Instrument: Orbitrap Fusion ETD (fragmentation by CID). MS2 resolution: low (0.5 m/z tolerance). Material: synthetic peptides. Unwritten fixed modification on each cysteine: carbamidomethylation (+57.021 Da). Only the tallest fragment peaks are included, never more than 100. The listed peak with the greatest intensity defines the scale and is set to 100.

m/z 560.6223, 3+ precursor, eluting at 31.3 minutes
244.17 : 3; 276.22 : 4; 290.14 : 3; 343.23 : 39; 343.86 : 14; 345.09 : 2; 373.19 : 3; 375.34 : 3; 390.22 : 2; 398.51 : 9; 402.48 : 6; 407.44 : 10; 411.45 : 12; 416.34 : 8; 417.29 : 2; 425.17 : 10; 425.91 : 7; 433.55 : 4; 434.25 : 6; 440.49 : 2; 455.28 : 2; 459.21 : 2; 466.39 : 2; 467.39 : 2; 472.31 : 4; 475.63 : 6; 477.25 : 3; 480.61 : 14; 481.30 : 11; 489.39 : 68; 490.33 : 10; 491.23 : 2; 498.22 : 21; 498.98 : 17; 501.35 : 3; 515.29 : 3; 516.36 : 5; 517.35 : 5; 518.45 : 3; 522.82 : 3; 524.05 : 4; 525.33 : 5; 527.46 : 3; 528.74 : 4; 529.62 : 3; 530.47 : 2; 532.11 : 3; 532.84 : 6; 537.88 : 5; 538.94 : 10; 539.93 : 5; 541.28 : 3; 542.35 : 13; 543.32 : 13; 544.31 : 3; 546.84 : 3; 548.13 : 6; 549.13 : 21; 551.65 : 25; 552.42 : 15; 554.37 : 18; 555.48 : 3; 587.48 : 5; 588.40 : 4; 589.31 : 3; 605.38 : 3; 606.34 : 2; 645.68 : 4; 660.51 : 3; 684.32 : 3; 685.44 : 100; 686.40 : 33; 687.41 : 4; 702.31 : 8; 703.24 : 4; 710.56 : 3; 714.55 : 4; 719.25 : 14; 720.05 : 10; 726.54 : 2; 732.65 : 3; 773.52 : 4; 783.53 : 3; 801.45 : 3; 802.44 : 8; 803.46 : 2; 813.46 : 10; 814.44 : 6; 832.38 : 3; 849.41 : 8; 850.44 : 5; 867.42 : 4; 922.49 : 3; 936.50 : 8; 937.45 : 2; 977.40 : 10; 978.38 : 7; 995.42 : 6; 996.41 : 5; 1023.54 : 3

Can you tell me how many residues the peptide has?
The peptide has 14 residues.

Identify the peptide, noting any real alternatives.
  ENFKNSFQPVNSLR, 0.99

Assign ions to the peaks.
* 685.44 = y6+
* 489.39 = y4+
* 343.23 = y6++
* 686.40 = y6+ 13C
* 498.22 = b8++
* 480.61 = y8++
* 719.25 = y12++
* 813.46 = y7+
* 490.33 = y4+ 13C
* 407.44 = y7++
* 977.40 = b8-H2O+
* 702.31 = b6-H2O+
* 978.38 = b8-H2O+ 13C
* 995.42 = b8+
* 814.44 = y7+ 13C
* 867.42 = b7+
* 703.24 = b6-H2O+ 13C
* 244.17 = b2+
* 375.34 = y3+

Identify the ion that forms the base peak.
The annotation at m/z 685.44 is y6+, which stands for the last 6 residues (PVNSLR), charge 1+.

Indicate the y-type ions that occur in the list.
y3, y4, y6, y7, y8 and y12.

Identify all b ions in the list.
b2, b7 and b8.